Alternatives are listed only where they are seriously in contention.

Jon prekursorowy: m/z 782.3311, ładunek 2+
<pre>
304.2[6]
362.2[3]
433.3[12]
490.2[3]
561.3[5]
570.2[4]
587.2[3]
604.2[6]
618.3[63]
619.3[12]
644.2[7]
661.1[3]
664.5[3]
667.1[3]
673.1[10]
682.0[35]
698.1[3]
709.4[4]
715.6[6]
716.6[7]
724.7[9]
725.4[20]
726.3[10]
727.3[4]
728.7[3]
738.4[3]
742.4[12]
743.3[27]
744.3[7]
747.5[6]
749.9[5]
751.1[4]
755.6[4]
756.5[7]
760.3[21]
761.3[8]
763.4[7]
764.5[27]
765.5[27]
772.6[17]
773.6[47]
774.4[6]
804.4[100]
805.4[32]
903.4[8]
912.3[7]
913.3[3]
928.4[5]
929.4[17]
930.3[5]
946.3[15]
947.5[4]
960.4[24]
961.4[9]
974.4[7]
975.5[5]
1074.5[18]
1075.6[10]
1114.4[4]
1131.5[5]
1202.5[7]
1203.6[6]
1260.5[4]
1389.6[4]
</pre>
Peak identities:
304.2  y2 +ER
433.3  y3 +E
561.3  y4 +Q
618.3  y5 +G
804.4  y6 +W
903.4  y7 +V
960.4  y8 +G
1074.5  y9 +N
1202.5  y10 +Q
682.0  y11++ +C[+57.0215]
725.4  y12++ +S
362.2  b3 +NSC[+57.0215]
490.2  b4 +Q
604.2  b5 +N
661.1  b6 +G
760.3  b7 +V
946.3  b8 +W
1131.5  b10 +GQ
1260.5  b11 +E
1389.6  b12 +E
587.2  b5-NH3
644.2  b6-NH3
742.4  b7-H2O
743.3  b7-NH3
928.4  b8-H2O
929.4  b8-NH3
1114.4  b10-NH3
773.6  p-H2O++
619.3  y5 13C
744.3  b7-NH3 13C
761.3  b7 13C
805.4  y6 13C
930.3  b8-NH3 13C
947.5  b8 13C
961.4  y8 13C
1075.6  y9 13C
1203.6  y10 13C
Likeliest peptide: NSC[+57.0215]QNGVWGQEER (confidence 99%)
Elemental formula: C62H94N22O24S
Monoisotopic mass: 1562.6532 Da
Intensity explained: 74%
Bond coverage: 12 of 12
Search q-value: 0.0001
Precursor neutral mass: 1562.648 Da
Order not fixed by the main ion series: none

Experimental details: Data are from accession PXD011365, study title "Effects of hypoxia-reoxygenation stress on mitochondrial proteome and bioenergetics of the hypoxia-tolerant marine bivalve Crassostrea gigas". The sample under study is from Magallana gigas. Experimental condition: material: gill mitochondria; extract: phosphoprotein-enriched mitochondrial proteins. The digesting enzyme was trypsin. MS2 resolution: low (0.5 m/z tolerance).